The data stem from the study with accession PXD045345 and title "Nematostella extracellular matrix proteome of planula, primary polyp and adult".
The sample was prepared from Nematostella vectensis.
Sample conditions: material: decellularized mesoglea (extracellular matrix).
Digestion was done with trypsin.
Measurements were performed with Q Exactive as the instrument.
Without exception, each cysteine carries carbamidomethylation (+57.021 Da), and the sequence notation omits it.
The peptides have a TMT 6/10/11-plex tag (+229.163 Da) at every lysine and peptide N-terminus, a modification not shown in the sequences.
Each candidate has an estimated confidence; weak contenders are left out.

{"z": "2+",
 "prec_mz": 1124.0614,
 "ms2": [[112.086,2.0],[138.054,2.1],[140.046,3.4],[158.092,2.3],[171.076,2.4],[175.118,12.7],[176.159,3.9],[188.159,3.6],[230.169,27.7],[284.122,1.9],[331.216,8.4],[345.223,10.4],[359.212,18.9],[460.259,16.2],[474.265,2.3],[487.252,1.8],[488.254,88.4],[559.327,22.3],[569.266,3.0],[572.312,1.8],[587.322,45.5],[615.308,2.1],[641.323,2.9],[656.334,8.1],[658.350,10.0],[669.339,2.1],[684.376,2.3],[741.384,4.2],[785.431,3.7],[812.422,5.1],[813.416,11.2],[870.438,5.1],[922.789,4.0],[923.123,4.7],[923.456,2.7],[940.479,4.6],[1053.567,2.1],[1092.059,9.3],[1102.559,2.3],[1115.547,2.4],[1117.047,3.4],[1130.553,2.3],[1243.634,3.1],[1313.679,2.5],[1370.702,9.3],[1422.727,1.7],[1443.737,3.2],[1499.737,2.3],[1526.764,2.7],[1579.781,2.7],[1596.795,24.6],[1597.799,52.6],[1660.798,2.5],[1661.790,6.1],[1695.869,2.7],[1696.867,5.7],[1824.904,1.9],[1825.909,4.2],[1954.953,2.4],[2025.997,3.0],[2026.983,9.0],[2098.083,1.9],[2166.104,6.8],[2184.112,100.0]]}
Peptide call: EEVPEGPYLQAM(ox)PSEGLR
Confidence: almost certain
Elemental formula: C95[13C]4H156N23[15N]O33S
Calculated monoisotopic mass: 2246.1092 Da
Mass error: -0.4 ppm
Share of listed intensity explained: 59%
Bonds covered: 12 of 17
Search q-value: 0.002
Protein match: Eukaryotic translation initiation factor 3 subunit A (v1g190699, A7SK48)
Residues: 509-526
Marked peaks:
imm R-NH3	112.086
y1-NH3	158.092
y1	175.118
tag ion	230.169
int. PEG	284.122
a1	331.216
y3	345.223
b1	359.212
a2	460.259
y4	474.265
b2	488.254
a3	559.327
b3	587.322
y6-NH3	641.323
y6	658.350
b4	684.376
y7-CH4SO	741.384
y8-CH4SO	812.422
b5	813.416
b6	870.438
y9-CH4SO	940.479
y10-CH4SO	1053.567
p-CH4SO^2+	1092.059
a8	1102.559
p-NH3^2+	1115.547
b8	1130.553
b9	1243.634
y12-CH4SO	1313.679
y13-CH4SO	1370.702
y14-CH4SO	1499.737
y15-CH4SO	1596.795
y15	1660.798
y16-CH4SO	1695.869
y17-CH4SO	1824.904